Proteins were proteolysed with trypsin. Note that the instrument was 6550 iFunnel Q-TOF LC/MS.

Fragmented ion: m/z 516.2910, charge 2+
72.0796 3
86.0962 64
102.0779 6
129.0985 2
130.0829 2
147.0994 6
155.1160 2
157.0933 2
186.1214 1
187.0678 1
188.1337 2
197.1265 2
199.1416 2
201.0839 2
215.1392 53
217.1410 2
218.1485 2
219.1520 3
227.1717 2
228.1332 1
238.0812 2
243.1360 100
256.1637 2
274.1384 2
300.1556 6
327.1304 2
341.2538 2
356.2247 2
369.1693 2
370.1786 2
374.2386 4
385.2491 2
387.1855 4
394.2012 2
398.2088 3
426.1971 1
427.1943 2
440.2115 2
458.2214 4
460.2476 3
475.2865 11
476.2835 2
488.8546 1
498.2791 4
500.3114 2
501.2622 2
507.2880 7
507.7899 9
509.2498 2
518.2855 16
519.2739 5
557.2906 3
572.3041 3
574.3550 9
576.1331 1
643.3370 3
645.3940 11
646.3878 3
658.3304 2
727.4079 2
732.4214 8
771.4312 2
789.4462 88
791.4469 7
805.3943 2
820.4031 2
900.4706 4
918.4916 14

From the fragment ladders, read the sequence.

In neutral form, the 2+ precursor at m/z 516.2910 has a mass of 1030.567 Da.

The y series goes from the C-terminus, and its starting value is water plus a proton (19.018):
y2 218.1485: +199.1307 = a gap that fits A + K (order open)
y(n) 374.2386: +156.0901 = a gap that fits R, or G + V (order open)
y(n) 475.2865: +101.0479 = T
y(n) 574.3550: +99.0685 = V
y(n) 645.3940: +71.0390 = A
y(n) 732.4214: +87.0274 = S
y(n) 789.4462: +57.0248 = G
y(n) 918.4916: +129.0454 = E
How far from the last y ion to MH+? 113.08 = L/I

Beginning at a proton (1.007), read the b ions from the N-terminus:
b2 243.1360: +242.1287 = a gap that fits E + L/I, or K + N (order open)
b3 300.1556: +57.0196 = G
b4 387.1855: +87.0299 = S
b5 458.2214: +71.0359 = A
b6 557.2906: +99.0692 = V
b7 658.3304: +101.0398 = T

That gives LEGSAVT(156.0901 Da)(199.1307 Da); these steps do not settle the rest. Leu and Ile weigh the same, so both are written L.

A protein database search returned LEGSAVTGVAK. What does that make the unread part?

GV weighs 156.090, for the gap of 156.0901.
AK weighs 199.132, for the gap of 199.1307.
Whole peptide: calculated 1030.566 Da, measured 1030.567.

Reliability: very strong
Matched peaks:
72.0796	Imm-V
86.0962	Imm-L/I
215.1392	a2+
218.1485	y2+
228.1332	int GVA
243.1360	b2+
300.1556	b3+
374.2386	y4+
387.1855	b4+
440.2115	b5-H2O+
458.2214	b5+
475.2865	y5+
507.2880	prec-H2O++
557.2906	b6+
574.3550	y6+
645.3940	y7+
658.3304	b7+
732.4214	y8+
771.4312	y9-H2O+
789.4462	y9+
900.4706	y10-H2O+
918.4916	y10+